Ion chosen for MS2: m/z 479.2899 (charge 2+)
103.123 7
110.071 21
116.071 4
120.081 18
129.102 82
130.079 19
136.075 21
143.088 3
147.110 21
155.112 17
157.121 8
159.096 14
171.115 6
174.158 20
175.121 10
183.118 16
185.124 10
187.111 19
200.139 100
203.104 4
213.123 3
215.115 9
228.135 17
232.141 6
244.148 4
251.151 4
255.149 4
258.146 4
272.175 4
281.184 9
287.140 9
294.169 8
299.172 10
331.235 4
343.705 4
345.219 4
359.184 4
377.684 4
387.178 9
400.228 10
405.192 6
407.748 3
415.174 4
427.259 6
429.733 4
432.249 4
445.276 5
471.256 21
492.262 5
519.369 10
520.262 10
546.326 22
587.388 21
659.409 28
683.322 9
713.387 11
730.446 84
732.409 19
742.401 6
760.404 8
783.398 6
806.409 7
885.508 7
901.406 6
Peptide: NIAITNALK
Reliability: 99%
Not ruled out: none in contention
Mods: none
Molecular formula: C42H76N12O13
Mass error: -0.2 ppm
Bonds covered: 5 of 8
Precursor neutral mass: 956.565 Da
Explained peaks:
103.123 7 unassigned
110.071 21 unassigned
116.071 4 unassigned
120.081 18 unassigned
129.102 82 y(1)-H2O
130.079 19 unassigned
136.075 21 unassigned
143.088 3 unassigned
147.110 21 unassigned
155.112 17 unassigned
157.121 8 unassigned
159.096 14 unassigned
171.115 6 unassigned
174.158 20 unassigned
175.121 10 unassigned
183.118 16 unassigned
185.124 10 unassigned
187.111 19 unassigned
200.139 100 a(2)
203.104 4 unassigned
213.123 3 unassigned
215.115 9 unassigned
228.135 17 b(2)
232.141 6 unassigned
244.148 4 unassigned
251.151 4 unassigned
255.149 4 unassigned
258.146 4 unassigned
272.175 4 unassigned
281.184 9 unassigned
287.140 9 unassigned
294.169 8 unassigned
299.172 10 b(3)
331.235 4 y(3)
343.705 4 unassigned
345.219 4 unassigned
359.184 4 unassigned
377.684 4 unassigned
387.178 9 unassigned
400.228 10 unassigned
405.192 6 unassigned
407.748 3 unassigned
415.174 4 unassigned
427.259 6 unassigned
429.733 4 unassigned
432.249 4 unassigned
445.276 5 y(4)
471.256 21 unassigned
492.262 5 unassigned
519.369 10 unassigned
520.262 10 unassigned
546.326 22 y(5)
587.388 21 unassigned
659.409 28 y(6)
683.322 9 unassigned
713.387 11 unassigned
730.446 84 y(7)
732.409 19 unassigned
742.401 6 unassigned
760.404 8 unassigned
783.398 6 unassigned
806.409 7 unassigned
885.508 7 unassigned
901.406 6 unassigned

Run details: Proteins were subjected to digestion with trypsin.